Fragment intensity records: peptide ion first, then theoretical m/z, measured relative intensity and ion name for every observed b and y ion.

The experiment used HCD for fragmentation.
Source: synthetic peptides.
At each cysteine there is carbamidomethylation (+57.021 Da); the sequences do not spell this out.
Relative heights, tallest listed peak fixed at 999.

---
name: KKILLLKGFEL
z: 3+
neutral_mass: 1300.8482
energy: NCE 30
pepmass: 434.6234
peakList:
  894.650: 30  # b8+
  837.628: 30  # b7+
  819.497: 30  # y7+
  709.533: 190  # b6+
  706.413: 190  # y6+
  596.449: 270  # b5+
  593.329: 170  # y5+
  585.884: 220  # b10++
  521.363: 170  # b9++
  483.365: 260  # b4+
  447.829: 30  # b8++
  419.318: 20  # b7++
  370.281: 180  # b3+
  355.270: 70  # b6++
  298.728: 40  # b5++
  261.145: 20  # y2+
  257.197: 140  # b2+
  242.186: 120  # b4++
  132.102: 999  # y1+
  129.102: 669  # b2++

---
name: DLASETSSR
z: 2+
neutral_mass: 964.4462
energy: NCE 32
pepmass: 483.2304
peakList:
  737.342: 999  # y7+
  666.305: 749  # y6+
  579.273: 210  # y5+
  450.231: 280  # y4+
  387.187: 10  # b4+
  369.175: 20  # y7++
  349.183: 80  # y3+
  300.155: 110  # b3+
  262.151: 30  # y2+
  229.118: 609  # b2+
  175.119: 50  # y1+

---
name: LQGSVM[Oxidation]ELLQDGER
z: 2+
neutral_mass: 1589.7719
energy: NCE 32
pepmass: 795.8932
peakList:
  1349.637: 757  # y12+
  1292.615: 141  # y11+
  1205.583: 192  # y10+
  1106.515: 585  # y9+
  987.518: 20  # b9+
  959.479: 616  # y8+
  874.434: 30  # b8+
  830.437: 565  # y7+
  761.350: 50  # b7+
  739.351: 81  # y13++
  717.353: 868  # y6+
  675.322: 10  # y12++
  632.307: 20  # b6+
  604.269: 636  # y5+
  603.295: 30  # y10++
  553.761: 71  # y9++
  485.272: 30  # b5+
  476.210: 394  # y4+
  386.203: 111  # b4+
  361.183: 999  # y3+
  304.162: 30  # y2+
  299.171: 252  # b3+
  242.150: 827  # b2+
  175.119: 272  # y1+

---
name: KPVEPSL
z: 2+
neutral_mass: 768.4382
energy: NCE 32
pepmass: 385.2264
peakList:
  638.351: 380  # b6+
  551.319: 100  # b5+
  454.266: 999  # b4+
  325.223: 260  # b3+
  316.187: 140  # y3+
  276.163: 10  # b5++
  227.637: 40  # b4++
  226.155: 130  # b2+
  219.134: 230  # y2+
  132.102: 689  # y1+

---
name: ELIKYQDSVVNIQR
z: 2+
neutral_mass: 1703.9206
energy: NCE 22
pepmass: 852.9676
peakList:
  1221.622: 666  # y10+
  1058.559: 333  # y9+
  890.462: 333  # b7+
  815.473: 666  # y7+
  731.904: 666  # y12++
  675.362: 999  # y11++
  243.134: 333  # b2+

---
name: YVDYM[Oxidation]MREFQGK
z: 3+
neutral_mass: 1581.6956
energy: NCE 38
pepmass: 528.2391
peakList:
  1320.571: 30  # y10+
  1205.544: 20  # y9+
  1042.481: 90  # y8+
  895.445: 230  # y7+
  764.405: 150  # y6+
  710.323: 100  # y11++
  660.789: 370  # y10++
  608.304: 80  # y5+
  603.276: 270  # y9++
  521.744: 150  # y8++
  479.261: 120  # y4+
  448.226: 70  # y7++
  378.166: 90  # b3+
  332.193: 140  # y3+
  263.139: 170  # b2+
  240.134: 30  # y4++
  204.134: 999  # y2+
  147.113: 839  # y1+

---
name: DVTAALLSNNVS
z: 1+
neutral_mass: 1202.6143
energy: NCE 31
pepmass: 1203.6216
peakList:
  1098.579: 80  # b11+
  999.511: 60  # b10+
  771.425: 80  # b8+
  684.393: 260  # b7+
  571.309: 729  # b6+
  458.225: 999  # b5+
  387.187: 250  # b4+
  215.103: 60  # b2+

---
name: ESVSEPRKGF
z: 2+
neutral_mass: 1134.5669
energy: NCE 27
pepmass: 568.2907
peakList:
  1006.532: 30  # y9+
  970.495: 10  # b9+
  919.500: 160  # y8+
  913.474: 10  # b8+
  820.431: 849  # y7+
  785.379: 20  # b7+
  733.399: 200  # y6+
  604.357: 999  # y5+
  532.225: 30  # b5+
  507.304: 20  # y4+
  503.769: 430  # y9++
  485.751: 170  # b9++
  460.253: 480  # y8++
  410.719: 210  # y7++
  403.182: 50  # b4+
  367.203: 10  # y6++
  351.203: 30  # y3+
  316.150: 80  # b3+
  302.682: 30  # y5++
  223.108: 30  # y2+
  217.082: 260  # b2+
  166.086: 20  # y1+

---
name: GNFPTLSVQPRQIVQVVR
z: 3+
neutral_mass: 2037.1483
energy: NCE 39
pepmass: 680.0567
peakList:
  1094.679: 20  # y9+
  934.049: 50  # y16++
  860.515: 999  # y15++
  841.525: 40  # y7+
  833.457: 10  # b15++
  811.989: 649  # y14++
  761.465: 430  # y13++
  717.357: 10  # b7+
  713.467: 20  # y6+
  704.923: 400  # y12++
  661.407: 120  # y11++
  611.873: 70  # y10++
  600.383: 30  # y5+
  547.843: 100  # y9++
  501.314: 30  # y4+
  373.256: 20  # y3+
  319.140: 50  # b3+
  274.187: 20  # y2+
  175.119: 280  # y1+
  172.072: 320  # b2+

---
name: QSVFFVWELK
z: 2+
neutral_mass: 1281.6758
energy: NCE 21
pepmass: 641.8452
peakList:
  1154.625: 100  # y9+
  1136.578: 20  # b9+
  1067.592: 330  # y8+
  1023.493: 20  # b8+
  968.524: 829  # y7+
  894.451: 20  # b7+
  821.456: 999  # y6+
  708.372: 10  # b6+
  674.387: 869  # y5+
  609.303: 20  # b5+
  575.319: 849  # y4+
  534.300: 70  # y8++
  484.766: 250  # y7++
  462.235: 80  # b4+
  411.231: 10  # y6++
  389.239: 170  # y3+
  315.166: 240  # b3+
  260.197: 170  # y2+
  216.098: 260  # b2+
  147.113: 120  # y1+

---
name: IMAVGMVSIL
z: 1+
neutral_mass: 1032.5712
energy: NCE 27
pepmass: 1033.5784
peakList:
  920.494: 20  # y9+
  902.484: 270  # b9+
  789.400: 330  # b8+
  718.417: 90  # y7+
  702.368: 649  # b7+
  619.348: 30  # y6+
  603.299: 999  # b6+
  562.327: 30  # y5+
  472.259: 240  # b5+
  431.286: 30  # y4+
  415.237: 180  # b4+
  332.218: 50  # y3+
  316.169: 220  # b3+
  245.186: 30  # y2+
  245.132: 60  # b2+

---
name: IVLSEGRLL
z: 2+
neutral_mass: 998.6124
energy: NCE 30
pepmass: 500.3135
peakList:
  886.536: 100  # y8+
  787.467: 999  # y7+
  674.383: 509  # y6+
  587.351: 130  # y5+
  458.309: 130  # y4+
  434.766: 10  # b8++
  394.237: 30  # y7++
  326.244: 30  # b3+
  245.186: 20  # y2+
  213.160: 509  # b2+
  132.102: 70  # y1+

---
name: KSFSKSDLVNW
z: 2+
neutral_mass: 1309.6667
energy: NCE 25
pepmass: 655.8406
peakList:
  1182.579: 270  # y10+
  1106.584: 210  # b10+
  1095.547: 90  # y9+
  992.541: 999  # b9+
  948.479: 50  # y8+
  893.473: 160  # b8+
  861.446: 40  # y7+
  780.389: 90  # b7+
  646.320: 50  # y5+
  578.330: 80  # b5+
  553.796: 390  # b10++
  531.293: 100  # y4+
  496.774: 100  # b9++
  450.235: 30  # b4+
  418.208: 40  # y3+
  363.203: 40  # b3+
  319.140: 649  # y2+
  216.134: 50  # b2+
  205.097: 240  # y1+

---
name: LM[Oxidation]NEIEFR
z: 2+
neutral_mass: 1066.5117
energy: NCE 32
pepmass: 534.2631
peakList:
  954.435: 110  # y7+
  807.400: 999  # y6+
  693.357: 150  # y5+
  564.314: 270  # y4+
  504.212: 50  # b4+
  477.721: 90  # y7++
  451.230: 210  # y3+
  375.170: 40  # b3+
  322.187: 220  # y2+
  261.127: 160  # b2+
  175.119: 90  # y1+